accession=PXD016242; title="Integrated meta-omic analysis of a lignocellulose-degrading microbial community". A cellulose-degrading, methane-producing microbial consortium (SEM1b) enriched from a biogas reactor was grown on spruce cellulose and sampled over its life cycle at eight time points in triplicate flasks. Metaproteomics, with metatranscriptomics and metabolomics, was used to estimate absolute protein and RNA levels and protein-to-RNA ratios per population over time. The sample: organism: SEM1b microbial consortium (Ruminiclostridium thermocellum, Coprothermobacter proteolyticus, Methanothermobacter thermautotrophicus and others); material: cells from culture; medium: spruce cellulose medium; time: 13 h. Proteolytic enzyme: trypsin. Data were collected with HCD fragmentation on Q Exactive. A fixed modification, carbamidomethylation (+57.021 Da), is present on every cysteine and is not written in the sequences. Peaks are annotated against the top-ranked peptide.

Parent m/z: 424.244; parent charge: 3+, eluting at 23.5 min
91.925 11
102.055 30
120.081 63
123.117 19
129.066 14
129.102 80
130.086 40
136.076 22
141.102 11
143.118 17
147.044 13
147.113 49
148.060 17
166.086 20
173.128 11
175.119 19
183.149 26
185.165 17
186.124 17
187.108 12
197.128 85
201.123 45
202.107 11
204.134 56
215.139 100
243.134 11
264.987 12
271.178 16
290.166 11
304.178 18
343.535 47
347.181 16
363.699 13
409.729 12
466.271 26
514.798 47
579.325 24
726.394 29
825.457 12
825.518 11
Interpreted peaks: [(147.113, "y1"), (204.134, "y2"), (409.729, "y7^2+"), (466.271, "y8^2+"), (514.798, "y9^2+"), (343.535, "y9^3+"), (243.134, "b2"), (129.102, "y1-H2O"), (130.086, "y1-NH3"), (186.124, "y2-H2O"), (187.108, "y2-NH3"), (102.055, "a1"), (215.139, "a2"), (579.325, "int(PIRPD)"), (726.394, "int(PIRPDF)"), (120.081, "imm F")]
Likeliest peptide: ELPIRPDFVGK
Probability correct: 0.99
Share of listed intensity explained: 58%
Bonds covered: 5 of 10
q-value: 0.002
Source protein: Bifunctional protein PyrR (pyrR, F4LVN6)
Residues: 140-150
Neutral mass: 1269.710 Da
Residues the ladder does not order: E1-L2, R5-V9